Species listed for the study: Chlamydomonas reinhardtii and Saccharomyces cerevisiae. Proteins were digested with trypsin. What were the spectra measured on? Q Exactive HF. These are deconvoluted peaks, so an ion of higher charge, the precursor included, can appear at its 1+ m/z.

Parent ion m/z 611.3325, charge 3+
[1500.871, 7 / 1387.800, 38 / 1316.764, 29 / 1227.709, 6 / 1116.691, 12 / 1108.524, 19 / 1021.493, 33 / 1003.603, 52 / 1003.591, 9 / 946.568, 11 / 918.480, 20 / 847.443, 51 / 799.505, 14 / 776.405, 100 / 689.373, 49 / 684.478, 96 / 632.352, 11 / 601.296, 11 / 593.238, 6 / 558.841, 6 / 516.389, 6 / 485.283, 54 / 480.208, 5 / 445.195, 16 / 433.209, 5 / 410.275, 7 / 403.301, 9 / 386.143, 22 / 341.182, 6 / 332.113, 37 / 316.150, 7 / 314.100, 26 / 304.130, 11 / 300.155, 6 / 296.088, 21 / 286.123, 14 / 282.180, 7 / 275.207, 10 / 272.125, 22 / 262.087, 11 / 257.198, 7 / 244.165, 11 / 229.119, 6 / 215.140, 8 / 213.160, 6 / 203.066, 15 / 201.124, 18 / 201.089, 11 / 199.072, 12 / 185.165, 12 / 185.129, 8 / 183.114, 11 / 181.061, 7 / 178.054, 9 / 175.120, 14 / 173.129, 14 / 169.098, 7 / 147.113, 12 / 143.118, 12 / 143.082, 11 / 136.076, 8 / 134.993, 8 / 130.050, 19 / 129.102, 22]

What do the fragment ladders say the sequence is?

The precursor at m/z 611.3325, charge 3+, has a neutral mass of 1830.976 Da.

y-ion ladder, read starting at the C-terminus, from H2O plus a proton (19.018):
y1 147.113: +128.095 = K
y2 275.207: +128.094 = K
y3 403.301: +128.094 = K
y4 516.389: +113.088 = L/I
y6 684.478: +168.089 = possibly A + P (order not shown)
y7 799.505: +115.027 = D
y8 946.568: +147.063 = F
y9 1003.591: +57.023 = G
y10 1116.691: +113.100 = L/I
y12 1316.764: +200.073 = possibly A + E, or C + P (order not shown)
y13 1387.800: +71.036 = A
y14 1500.871: +113.071 = L/I
Delta mass, final y ion to intact peptide (MH+): 331.11 = an unassigned stretch

The b series goes from the N-terminus, and its starting value is a proton (1.007):
b1 130.050: +129.043 = maybe E
b3 332.113: +202.063 = possibly A + M, or C + V, or D + S (order not shown)
b4 445.195: +113.082 = L/I

From these steps alone: <129.043><202.063>LA<200.073>LGFD<168.089>LKKK. L = Leu or Ile.

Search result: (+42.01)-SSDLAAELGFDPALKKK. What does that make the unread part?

129.043 = (+42.01)-S (calculated 129.043)
202.063 = SD (calculated 202.059)
200.073 = AE (calculated 200.080)
168.089 = PA (calculated 168.090)
The whole peptide comes to 1830.973 Da, against 1830.976 measured.

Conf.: confident
Peak assignments: 147.113 y1 | 275.207 y2 | 403.301 y3 | 516.389 y4 | 684.478 y6 | 799.505 y7 | 946.568 y8 | 1003.591 y9 | 1116.691 y10 | 558.841 y10^2 | 1316.764 y12 | 1387.800 y13 | 1500.871 y14 | 130.050 b1 | 332.113 b3 | 445.195 b4 | 129.102 y1-H2O | 257.198 y2-H2O | 1227.709 y11-H2O | 199.072 b2-H2O | 314.100 b3-H2O | 272.125 int(AAE) | 282.180 int(PAL) | 300.155 int(DLA) | 316.150 int(SDL) | 410.275 int(PALK) | 433.209 int(LGFD)